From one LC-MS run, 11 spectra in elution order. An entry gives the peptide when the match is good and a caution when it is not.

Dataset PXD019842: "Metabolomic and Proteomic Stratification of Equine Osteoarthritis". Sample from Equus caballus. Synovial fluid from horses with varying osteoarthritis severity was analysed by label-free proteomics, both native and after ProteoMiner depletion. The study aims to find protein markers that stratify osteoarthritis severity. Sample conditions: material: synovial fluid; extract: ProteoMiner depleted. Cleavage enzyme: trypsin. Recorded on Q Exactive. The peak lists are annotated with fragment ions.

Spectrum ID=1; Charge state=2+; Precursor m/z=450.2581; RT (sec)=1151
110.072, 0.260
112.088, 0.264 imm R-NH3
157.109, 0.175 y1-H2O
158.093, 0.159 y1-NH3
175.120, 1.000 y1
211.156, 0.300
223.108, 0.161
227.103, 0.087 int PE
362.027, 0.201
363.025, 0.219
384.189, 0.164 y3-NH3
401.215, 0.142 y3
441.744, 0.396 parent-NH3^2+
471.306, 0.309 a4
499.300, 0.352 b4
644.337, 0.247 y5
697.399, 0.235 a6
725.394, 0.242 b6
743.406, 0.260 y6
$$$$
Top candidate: RVKDPER
Match confidence: 98%
Species: Equus caballus; Neutral mass: 898.502 Da; Order taken from the database: K3-D4, P5-E6

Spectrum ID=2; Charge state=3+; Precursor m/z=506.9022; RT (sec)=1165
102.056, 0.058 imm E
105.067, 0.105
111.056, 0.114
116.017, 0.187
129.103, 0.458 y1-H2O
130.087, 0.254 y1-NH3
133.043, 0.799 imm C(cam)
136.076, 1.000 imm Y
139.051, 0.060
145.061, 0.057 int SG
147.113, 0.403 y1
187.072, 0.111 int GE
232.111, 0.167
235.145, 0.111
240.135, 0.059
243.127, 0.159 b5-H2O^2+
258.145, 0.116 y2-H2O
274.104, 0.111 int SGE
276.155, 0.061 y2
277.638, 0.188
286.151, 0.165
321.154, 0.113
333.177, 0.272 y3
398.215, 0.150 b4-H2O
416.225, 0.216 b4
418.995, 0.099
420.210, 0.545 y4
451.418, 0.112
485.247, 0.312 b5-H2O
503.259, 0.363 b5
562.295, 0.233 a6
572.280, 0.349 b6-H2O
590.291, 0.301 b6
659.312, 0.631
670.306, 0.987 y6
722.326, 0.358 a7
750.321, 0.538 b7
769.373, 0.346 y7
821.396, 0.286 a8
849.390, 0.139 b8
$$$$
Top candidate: RASTSSC[Carbamidomethyl]VYSSGEK
Match confidence: 99%
Species: Equus caballus; Neutral mass: 1517.685 Da; Order taken from the database: R1-T4, Y9-S10

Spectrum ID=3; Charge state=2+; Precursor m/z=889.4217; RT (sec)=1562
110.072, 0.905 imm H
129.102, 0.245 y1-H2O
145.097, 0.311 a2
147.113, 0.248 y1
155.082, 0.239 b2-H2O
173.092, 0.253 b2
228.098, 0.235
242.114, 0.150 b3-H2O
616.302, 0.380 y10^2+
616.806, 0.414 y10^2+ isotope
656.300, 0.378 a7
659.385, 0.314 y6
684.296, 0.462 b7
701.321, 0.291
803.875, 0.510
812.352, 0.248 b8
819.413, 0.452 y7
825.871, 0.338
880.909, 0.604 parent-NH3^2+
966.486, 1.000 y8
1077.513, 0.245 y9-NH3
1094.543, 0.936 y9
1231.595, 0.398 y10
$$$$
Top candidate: ATSGTEHQFC[Carbamidomethyl]GGRLEK
Match confidence: 90%
Species: Equus caballus; Neutral mass: 1776.829 Da; Order taken from the database: A1-T2, S3-E6, G11-E15

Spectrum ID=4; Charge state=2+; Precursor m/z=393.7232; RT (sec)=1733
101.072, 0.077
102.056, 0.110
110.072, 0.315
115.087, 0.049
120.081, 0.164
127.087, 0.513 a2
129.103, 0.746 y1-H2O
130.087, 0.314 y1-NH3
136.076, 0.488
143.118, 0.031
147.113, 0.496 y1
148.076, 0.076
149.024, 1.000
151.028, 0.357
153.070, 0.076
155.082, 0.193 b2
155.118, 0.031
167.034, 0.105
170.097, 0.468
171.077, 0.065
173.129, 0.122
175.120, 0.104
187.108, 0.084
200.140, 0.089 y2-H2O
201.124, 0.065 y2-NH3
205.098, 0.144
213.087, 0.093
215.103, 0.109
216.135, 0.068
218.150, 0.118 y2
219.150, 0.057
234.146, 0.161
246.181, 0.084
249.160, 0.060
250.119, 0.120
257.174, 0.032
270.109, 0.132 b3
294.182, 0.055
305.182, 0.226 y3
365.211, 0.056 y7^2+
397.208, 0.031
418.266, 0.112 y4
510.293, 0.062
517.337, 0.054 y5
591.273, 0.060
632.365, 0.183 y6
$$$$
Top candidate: GPDVLSAK
Match confidence: 99%
Species: Equus caballus; Neutral mass: 785.432 Da; Order taken from the database: none

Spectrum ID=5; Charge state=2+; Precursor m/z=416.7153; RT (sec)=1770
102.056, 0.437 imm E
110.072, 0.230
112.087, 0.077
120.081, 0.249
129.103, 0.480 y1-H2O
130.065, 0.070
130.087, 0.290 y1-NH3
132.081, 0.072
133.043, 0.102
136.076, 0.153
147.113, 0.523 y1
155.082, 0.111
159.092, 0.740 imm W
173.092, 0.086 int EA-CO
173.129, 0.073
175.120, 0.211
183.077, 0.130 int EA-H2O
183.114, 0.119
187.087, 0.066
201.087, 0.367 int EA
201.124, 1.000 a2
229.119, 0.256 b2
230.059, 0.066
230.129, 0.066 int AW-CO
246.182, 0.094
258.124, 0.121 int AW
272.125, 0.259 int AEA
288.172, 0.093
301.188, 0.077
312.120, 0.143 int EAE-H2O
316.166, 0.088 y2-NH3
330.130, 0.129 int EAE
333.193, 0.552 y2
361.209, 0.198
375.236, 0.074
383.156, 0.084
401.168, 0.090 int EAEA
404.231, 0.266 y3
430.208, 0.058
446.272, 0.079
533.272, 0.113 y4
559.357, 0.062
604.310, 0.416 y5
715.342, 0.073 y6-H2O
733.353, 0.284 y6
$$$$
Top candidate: VEAEAWK
Match confidence: 99%
Neutral mass: 831.416 Da; Order taken from the database: none

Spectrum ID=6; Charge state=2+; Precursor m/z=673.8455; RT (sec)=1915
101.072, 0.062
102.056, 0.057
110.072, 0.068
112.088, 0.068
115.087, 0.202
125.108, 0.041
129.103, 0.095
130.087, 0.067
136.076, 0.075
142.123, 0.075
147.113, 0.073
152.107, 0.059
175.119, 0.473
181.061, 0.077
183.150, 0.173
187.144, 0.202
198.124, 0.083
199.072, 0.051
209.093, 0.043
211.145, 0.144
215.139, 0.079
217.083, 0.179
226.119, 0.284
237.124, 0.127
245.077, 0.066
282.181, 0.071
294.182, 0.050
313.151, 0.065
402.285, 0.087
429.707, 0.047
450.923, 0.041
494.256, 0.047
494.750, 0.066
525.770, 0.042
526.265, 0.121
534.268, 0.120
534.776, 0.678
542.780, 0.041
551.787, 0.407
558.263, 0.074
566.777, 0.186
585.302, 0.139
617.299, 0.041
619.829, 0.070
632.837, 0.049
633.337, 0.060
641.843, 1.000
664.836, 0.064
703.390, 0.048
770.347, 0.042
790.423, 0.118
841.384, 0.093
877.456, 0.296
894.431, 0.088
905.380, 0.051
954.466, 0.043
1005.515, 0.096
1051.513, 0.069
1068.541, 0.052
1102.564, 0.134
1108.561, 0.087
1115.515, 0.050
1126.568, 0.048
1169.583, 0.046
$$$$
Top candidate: no reliable match
Neutral mass: 1345.676 Da

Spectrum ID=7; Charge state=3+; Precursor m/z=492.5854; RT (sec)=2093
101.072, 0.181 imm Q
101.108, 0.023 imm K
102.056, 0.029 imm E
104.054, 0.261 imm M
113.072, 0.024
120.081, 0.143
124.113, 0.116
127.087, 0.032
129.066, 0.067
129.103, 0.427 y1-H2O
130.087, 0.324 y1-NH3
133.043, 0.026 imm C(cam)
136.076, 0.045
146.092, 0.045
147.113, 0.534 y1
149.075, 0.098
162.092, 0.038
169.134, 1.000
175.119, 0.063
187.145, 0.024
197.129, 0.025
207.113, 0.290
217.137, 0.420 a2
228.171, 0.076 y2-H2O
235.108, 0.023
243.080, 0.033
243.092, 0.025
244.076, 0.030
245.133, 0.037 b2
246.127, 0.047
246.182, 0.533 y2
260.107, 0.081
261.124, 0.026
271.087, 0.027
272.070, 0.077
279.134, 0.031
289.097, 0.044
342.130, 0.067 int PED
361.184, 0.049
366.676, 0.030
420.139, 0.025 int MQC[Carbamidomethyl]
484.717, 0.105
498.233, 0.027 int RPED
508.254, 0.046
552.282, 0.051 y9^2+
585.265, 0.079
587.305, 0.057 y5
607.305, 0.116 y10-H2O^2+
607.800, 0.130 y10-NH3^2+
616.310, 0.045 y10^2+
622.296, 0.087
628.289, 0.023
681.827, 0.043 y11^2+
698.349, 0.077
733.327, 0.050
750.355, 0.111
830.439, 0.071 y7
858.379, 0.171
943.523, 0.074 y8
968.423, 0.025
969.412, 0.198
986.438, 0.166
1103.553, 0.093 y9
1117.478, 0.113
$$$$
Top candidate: LMQC[Carbamidomethyl]LSRPEDVK
Match confidence: 99%
Species: Equus caballus; Neutral mass: 1474.734 Da; Order taken from the database: S6-R7, P8-D10

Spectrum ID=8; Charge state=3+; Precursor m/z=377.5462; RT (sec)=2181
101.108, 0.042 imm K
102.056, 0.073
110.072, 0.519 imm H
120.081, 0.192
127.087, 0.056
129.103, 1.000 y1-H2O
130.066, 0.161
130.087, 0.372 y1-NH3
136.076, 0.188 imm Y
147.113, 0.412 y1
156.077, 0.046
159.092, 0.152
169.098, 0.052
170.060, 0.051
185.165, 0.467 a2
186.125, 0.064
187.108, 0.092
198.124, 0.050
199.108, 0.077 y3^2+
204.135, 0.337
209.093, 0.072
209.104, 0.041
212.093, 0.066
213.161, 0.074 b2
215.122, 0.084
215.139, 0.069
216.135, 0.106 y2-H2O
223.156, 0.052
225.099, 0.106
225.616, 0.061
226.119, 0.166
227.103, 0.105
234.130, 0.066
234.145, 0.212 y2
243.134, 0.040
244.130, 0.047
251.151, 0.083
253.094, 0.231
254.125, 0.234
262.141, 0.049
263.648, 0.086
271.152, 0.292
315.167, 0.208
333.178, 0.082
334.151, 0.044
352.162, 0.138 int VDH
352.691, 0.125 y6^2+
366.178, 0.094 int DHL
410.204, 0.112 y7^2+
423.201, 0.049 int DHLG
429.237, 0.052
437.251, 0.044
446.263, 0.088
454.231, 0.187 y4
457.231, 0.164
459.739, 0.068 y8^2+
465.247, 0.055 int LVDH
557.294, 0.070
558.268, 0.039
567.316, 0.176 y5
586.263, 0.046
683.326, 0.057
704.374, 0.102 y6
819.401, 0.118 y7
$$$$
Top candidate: VLVDHLGYSK
Match confidence: 99%
Species: Equus caballus; Neutral mass: 1129.617 Da; Order taken from the database: V1-L2

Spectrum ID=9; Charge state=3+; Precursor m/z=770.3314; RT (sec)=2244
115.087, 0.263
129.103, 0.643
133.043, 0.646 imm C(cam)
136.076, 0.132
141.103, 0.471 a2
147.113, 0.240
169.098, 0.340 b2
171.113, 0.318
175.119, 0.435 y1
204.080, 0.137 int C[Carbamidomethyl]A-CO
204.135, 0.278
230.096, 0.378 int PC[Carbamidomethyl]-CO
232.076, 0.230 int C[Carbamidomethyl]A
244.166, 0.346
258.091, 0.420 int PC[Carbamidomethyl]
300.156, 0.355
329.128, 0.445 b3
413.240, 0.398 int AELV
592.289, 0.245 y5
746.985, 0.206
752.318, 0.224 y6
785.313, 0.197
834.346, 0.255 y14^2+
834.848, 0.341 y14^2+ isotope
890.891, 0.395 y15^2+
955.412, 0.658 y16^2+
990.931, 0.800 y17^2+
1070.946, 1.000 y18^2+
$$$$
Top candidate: APC[Carbamidomethyl]AELVREPGC[Carbamidomethyl]GC[Carbamidomethyl]C[Carbamidomethyl]SVC[Carbamidomethyl]AR
Match confidence: 90%
Species: Equus caballus; Neutral mass: 2307.972 Da; Order taken from the database: A1-P2, V7-C14, S16-A19

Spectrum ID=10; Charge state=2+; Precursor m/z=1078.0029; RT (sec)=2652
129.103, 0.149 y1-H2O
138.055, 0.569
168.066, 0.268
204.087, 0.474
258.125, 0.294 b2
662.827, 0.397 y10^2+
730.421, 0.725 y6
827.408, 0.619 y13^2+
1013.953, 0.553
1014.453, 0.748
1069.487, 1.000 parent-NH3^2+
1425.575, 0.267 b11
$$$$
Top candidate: AWEDTLDRYC[Carbamidomethyl]DREQAVK
Match confidence: 90%
Species: Equus caballus; Neutral mass: 2153.991 Da; Order taken from the database: A1-W2, E3-D4, T5-D7, R8-D11, R12-K17

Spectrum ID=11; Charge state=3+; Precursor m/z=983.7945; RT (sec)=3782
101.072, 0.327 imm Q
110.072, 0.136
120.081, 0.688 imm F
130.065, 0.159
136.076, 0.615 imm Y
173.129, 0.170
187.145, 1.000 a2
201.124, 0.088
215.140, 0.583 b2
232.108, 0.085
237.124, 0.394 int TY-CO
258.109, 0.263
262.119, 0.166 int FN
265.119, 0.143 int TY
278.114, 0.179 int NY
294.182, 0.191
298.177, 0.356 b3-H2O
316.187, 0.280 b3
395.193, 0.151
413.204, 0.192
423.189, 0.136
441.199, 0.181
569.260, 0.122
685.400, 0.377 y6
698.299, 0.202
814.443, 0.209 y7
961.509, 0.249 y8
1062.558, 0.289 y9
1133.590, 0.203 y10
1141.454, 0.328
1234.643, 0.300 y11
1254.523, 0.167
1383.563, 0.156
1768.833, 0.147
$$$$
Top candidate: TLTYFNYDYSGDFQTATFEGPEVRK
Match confidence: 90%
Species: Equus caballus; Neutral mass: 2948.362 Da; Order taken from the database: T1-L2, Y4-Q14, G20-K25